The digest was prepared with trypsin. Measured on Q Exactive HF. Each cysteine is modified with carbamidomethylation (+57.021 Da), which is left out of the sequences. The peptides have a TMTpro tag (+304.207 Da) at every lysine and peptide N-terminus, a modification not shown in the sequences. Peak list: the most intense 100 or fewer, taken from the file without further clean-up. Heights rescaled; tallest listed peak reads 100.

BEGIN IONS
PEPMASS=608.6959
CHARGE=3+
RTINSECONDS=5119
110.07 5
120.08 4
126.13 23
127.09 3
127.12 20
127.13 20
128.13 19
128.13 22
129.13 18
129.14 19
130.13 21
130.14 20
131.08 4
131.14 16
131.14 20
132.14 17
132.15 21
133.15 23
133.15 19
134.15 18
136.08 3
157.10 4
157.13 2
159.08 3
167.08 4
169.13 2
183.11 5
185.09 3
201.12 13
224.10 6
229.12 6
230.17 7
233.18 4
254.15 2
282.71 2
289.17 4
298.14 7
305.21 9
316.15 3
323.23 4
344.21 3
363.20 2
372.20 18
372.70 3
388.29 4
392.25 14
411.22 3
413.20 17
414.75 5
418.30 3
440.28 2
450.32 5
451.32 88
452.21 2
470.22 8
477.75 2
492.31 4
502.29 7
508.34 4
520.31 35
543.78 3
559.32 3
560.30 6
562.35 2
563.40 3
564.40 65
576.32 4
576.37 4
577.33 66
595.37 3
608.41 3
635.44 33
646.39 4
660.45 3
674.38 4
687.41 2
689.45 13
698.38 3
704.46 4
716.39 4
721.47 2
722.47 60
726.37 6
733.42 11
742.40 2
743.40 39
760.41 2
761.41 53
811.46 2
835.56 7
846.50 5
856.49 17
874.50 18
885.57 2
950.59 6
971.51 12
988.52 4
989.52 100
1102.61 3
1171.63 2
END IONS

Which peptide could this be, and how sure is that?
1. SQGPSLDISALK | high, 99%

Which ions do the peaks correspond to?
126.13 [reporter]; 127.12 [reporter]; 127.13 [reporter]; 128.13 [reporter]; 128.13 [reporter]; 129.13 [reporter]; 129.14 [reporter]; 130.13 [reporter]; 130.14 [reporter]; 131.08 [SA-CO internal]; 131.14 [reporter]; 131.14 [reporter]; 132.14 [reporter]; 132.15 [reporter]; 133.15 [reporter]; 133.15 [reporter]; 134.15 [reporter]; 157.10 [PS-CO internal]; 159.08 [SA internal]; 167.08 [PS-H2O internal]; 183.11 [SL-H2O internal]; 185.09 [PS internal]; 201.12 [SL internal]; 229.12 [LD internal]; 282.71 [y2^2]; 298.14 [SLD-H2O internal]; 305.21 [whole tag]; 316.15 [SLD internal]; 392.25 [b1]; 413.20 [PSLD internal]; 451.32 [y1]; 492.31 [a2]; 502.29 [b2-H2O]; 520.31 [b2]; 559.32 [b3-H2O]; 560.30 [b3-NH3]; 564.40 [y2]; 577.33 [b3]; 635.44 [y3]; 646.39 [a4]; 674.38 [b4]; 704.46 [y4-H2O]; 722.47 [y4]; 733.42 [a5]; 743.40 [b5-H2O]; 761.41 [b5]; 835.56 [y5]; 846.50 [a6]; 856.49 [b6-H2O]; 874.50 [b6]; 950.59 [y6]; 971.51 [b7-H2O]; 989.52 [b7]; 1102.61 [b8]; 1171.63 [b9-H2O]

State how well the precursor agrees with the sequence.
The expected m/z is 608.6956, making the error +0.5 ppm.

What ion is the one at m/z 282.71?
The ion observed at m/z 282.71 is y2^2. It represents the last 2 residues (LK), charge 2+.

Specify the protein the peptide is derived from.
Formin-like 1 (Fmnl1, A0A8I5ZYX6), residues 687 to 698.

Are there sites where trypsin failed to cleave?
No, none.